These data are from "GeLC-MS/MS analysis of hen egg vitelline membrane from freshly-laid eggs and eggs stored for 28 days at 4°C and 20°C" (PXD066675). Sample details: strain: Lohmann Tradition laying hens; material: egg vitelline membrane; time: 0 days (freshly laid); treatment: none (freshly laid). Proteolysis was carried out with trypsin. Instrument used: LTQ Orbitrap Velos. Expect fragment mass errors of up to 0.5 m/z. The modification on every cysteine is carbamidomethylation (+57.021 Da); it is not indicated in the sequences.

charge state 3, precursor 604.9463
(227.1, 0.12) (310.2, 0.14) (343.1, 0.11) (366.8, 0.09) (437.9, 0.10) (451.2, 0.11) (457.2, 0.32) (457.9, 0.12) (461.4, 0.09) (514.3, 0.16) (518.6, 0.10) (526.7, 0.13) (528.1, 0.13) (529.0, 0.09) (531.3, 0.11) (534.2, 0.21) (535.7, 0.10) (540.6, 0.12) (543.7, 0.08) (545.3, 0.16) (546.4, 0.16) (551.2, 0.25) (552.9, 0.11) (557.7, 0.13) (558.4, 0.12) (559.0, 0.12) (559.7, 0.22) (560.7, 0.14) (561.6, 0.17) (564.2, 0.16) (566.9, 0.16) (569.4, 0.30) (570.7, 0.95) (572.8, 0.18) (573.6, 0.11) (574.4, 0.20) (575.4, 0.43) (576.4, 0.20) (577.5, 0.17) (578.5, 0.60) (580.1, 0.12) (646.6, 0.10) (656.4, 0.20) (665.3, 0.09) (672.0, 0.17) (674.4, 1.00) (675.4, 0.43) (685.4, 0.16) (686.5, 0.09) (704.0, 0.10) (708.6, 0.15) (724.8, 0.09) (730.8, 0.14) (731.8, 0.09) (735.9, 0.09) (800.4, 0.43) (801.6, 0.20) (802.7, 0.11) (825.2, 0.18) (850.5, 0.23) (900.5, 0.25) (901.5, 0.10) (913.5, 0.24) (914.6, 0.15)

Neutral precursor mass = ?
M = (m/z − 1.00728) × 3 = 1811.817 Da.

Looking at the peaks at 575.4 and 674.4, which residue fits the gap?
The match is valine (V): gap 99.0, residue mass 99.1.

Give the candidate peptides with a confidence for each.
CREEVPELDCSKYK (near certain)

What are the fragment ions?
310.2 is y2; 457.2 is y7^2; 570.7 is y9^2; 575.4 is b4; 576.4 is b4 M+1; 656.4 is b5-H2O; 674.4 is b5; 675.4 is b5 M+1; 685.4 is y5; 686.5 is y5 M+1; 800.4 is y6; 801.6 is y6 M+1; 900.5 is b7; 901.5 is b7 M+1; 913.5 is y7; 914.6 is y7 M+1

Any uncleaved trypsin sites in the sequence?
Missed after R2 and K12; count 2.